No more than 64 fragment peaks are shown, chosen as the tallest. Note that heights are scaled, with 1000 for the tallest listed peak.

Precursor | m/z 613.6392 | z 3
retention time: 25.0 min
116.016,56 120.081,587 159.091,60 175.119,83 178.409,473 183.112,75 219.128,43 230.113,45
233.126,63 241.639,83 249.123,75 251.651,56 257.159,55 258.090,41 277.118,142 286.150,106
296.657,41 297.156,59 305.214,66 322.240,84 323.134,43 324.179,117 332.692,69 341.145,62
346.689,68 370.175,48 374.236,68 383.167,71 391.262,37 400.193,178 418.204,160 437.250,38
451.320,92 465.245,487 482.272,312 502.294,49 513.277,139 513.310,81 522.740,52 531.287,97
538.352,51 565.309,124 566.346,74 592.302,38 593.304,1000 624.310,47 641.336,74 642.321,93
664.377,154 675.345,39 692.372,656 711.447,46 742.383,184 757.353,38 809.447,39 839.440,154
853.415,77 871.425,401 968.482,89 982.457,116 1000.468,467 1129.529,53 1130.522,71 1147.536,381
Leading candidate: unidentified

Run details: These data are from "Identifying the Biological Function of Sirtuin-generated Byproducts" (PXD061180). Species of origin: Homo sapiens. Experimental condition: strain: HCT116; material: cell lysate; extract: soluble fraction after 48-58 °C heat gradient; multiplexed treatments: water control, O-acetyl-ADP-ribose, ADP-ribose, nicotinamide, NAD, AMP (1 mM each). The digest was prepared with trypsin. Acquired on Orbitrap Fusion Lumos with HCD.